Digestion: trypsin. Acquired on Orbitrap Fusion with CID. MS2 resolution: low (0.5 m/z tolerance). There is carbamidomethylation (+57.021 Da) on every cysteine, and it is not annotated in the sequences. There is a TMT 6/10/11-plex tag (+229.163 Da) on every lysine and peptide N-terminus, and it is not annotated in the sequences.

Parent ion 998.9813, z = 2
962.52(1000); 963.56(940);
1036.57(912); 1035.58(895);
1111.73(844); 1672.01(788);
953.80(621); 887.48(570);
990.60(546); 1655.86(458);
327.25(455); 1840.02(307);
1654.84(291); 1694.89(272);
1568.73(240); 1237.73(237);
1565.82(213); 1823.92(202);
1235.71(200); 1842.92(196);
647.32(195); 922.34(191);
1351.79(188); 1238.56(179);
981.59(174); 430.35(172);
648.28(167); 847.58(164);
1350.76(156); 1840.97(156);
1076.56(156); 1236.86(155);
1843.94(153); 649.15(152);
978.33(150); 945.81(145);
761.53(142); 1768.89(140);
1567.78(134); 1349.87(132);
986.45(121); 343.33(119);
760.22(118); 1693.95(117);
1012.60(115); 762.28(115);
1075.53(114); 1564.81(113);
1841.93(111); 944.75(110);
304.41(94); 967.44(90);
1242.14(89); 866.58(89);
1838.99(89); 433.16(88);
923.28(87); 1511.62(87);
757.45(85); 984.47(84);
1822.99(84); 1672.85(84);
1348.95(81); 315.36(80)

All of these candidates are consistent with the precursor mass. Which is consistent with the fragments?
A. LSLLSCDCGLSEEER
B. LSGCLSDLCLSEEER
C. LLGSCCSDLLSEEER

B
How many b and y ions does each candidate match? 13 for A, 22 for B and 14 for C.

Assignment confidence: 99%
Labelled peaks:
mz,ion
315.36,a1
343.33,b1
430.35,b2
433.16,y3
647.32,b4
847.58,b6
922.34,y7
923.28,y7 M+1
962.52,b7
1035.58,y8
1075.53,b8
1235.71,b9
1236.86,b9 M+1
1237.73,y10
1238.56,y10 M+1
1350.76,y11
1564.81,b12
1567.78,y13
1654.84,y14
1693.95,b13
1822.99,b14